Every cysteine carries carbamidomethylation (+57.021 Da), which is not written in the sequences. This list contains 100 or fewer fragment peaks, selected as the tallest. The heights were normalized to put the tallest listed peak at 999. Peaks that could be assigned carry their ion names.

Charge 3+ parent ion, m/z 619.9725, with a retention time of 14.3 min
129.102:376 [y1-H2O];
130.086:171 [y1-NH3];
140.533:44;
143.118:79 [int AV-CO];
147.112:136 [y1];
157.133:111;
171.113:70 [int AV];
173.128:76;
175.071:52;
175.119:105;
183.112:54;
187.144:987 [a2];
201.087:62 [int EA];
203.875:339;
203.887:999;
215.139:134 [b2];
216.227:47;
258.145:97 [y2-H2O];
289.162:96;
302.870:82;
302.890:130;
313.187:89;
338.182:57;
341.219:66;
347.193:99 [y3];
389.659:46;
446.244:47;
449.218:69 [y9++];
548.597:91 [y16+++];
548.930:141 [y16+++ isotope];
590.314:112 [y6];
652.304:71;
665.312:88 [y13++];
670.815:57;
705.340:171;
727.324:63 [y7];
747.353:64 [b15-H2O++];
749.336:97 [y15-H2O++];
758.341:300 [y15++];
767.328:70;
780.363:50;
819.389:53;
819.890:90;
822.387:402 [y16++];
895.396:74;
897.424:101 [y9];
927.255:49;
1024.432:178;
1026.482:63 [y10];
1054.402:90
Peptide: TLKGETTTEAVDAATAEK and a sodium ion in place of a proton (+21.982 Da), position not fixed by the fragments
P(correct): 90%
Organism: Streptococcus sp.

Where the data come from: Biological source: Mus musculus. Recorded for this sample: treatment: IgG control pull-down. Digestion: trypsin. The peptide ions were fragmented by HCD; the mass spectrometer was Q Exactive.